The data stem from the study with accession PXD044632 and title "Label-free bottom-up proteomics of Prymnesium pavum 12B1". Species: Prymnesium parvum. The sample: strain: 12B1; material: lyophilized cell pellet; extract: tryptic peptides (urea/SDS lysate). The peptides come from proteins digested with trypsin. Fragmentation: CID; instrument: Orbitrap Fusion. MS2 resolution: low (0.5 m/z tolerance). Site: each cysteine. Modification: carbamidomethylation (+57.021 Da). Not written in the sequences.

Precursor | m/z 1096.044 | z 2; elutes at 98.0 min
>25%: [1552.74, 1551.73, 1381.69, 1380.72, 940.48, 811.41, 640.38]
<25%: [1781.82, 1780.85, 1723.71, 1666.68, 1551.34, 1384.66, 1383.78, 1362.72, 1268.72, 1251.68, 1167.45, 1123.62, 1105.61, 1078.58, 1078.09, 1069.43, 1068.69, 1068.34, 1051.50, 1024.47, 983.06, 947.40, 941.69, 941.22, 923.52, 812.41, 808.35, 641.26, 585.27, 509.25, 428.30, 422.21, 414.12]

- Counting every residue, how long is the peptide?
  20 residues in total.

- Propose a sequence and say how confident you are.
  LLALGGDPADTVQEPEYFQK, 99%

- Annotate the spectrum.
  y6 811.41
y13 1551.73
b14 1380.72
y13 iso1 1552.74
y7 940.48
b7 640.38
b14 iso1 1381.69
y6 iso1 812.41
y16 1780.85
y18^2 983.06
b13 1251.68
y10 1268.72
b10 923.52
y8 1068.69
b12 1123.62
y8-NH3 1051.50
y9 1167.45
b14-H2O 1362.72
y15 1723.71
y4 585.27
b9 808.35
y17^2 947.40
b11 1024.47
y14 1666.68
y3 422.21
b12-H2O 1105.61
y16 iso1 1781.82
b7 iso1 641.26
y11 1383.78

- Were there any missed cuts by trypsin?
  No site was missed.

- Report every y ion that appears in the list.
  y3, y4, y6, y7, y8, y9, y10, y11, y13, y14, y15, y16, y17 and y18.

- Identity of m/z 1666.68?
  It is y14 at m/z 1666.68: the last 14 residues (DPADTVQEPEYFQK), charge 1+.

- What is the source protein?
  Proteasome subunit beta (AB1Y20_004132, A0AB34J702), residues 46 to 65.